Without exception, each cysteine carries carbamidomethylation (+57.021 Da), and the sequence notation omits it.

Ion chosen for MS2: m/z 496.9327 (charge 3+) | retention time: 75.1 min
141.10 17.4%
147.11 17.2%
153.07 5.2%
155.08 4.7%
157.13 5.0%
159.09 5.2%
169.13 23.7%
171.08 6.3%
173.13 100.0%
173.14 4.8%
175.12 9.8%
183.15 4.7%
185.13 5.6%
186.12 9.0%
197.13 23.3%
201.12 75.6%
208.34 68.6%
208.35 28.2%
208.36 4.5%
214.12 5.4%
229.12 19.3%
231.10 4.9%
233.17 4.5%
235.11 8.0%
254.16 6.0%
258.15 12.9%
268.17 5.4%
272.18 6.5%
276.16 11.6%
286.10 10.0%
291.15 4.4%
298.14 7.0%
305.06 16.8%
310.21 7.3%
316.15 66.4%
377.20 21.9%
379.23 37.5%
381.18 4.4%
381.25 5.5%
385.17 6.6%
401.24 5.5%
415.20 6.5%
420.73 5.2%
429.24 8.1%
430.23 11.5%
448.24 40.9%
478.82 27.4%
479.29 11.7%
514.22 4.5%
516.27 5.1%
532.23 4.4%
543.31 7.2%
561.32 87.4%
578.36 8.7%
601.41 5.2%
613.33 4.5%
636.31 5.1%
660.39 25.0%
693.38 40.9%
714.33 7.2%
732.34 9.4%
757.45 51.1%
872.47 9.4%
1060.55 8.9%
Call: SLDLSTDPVLATEK [0.99]
PTMs: none | Calculated mass: 1487.7719 Da | Intensity explained: 66%
Peak labels:
141.10 17.4% unknown
147.11 17.2% y1
153.07 5.2% unknown
155.08 4.7% unknown
157.13 5.0% internal LA-28
159.09 5.2% unknown
169.13 23.7% internal PV-28
171.08 6.3% unknown
173.13 100.0% a2
173.14 4.8% unknown
175.12 9.8% unknown
183.15 4.7% unknown
185.13 5.6% internal LA
186.12 9.0% unknown
197.13 23.3% internal PV
201.12 75.6% b2
208.34 68.6% unknown
208.35 28.2% unknown
208.36 4.5% unknown
214.12 5.4% unknown
229.12 19.3% internal LD
231.10 4.9% internal TE
233.17 4.5% unknown
235.11 8.0% unknown
254.16 6.0% unknown
258.15 12.9% y2-18
268.17 5.4% unknown
272.18 6.5% unknown
276.16 11.6% y2
286.10 10.0% unknown
291.15 4.4% unknown
298.14 7.0% b3-18
305.06 16.8% unknown
310.21 7.3% internal PVL
316.15 66.4% b3
377.20 21.9% y3
379.23 37.5% y7^2+
381.18 4.4% unknown
381.25 5.5% internal PVLA
385.17 6.6% unknown
401.24 5.5% a4
415.20 6.5% unknown
420.73 5.2% unknown
429.24 8.1% b4
430.23 11.5% y4-18
448.24 40.9% y4
478.82 27.4% unknown
479.29 11.7% unknown
514.22 4.5% unknown
516.27 5.1% b5
532.23 4.4% unknown
543.31 7.2% y5-18
561.32 87.4% y5
578.36 8.7% unknown
601.41 5.2% unknown
613.33 4.5% unknown
636.31 5.1% unknown
660.39 25.0% y6
693.38 40.9% unknown
714.33 7.2% b7-18
732.34 9.4% b7
757.45 51.1% y7
872.47 9.4% y8
1060.55 8.9% y10

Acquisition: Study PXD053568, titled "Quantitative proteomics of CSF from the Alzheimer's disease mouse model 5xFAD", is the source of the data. Taxon: Mus musculus. The sample: material: cerebrospinal fluid. Protease for the digest: trypsin. Instrument = Q Exactive HF; fragmentation = HCD.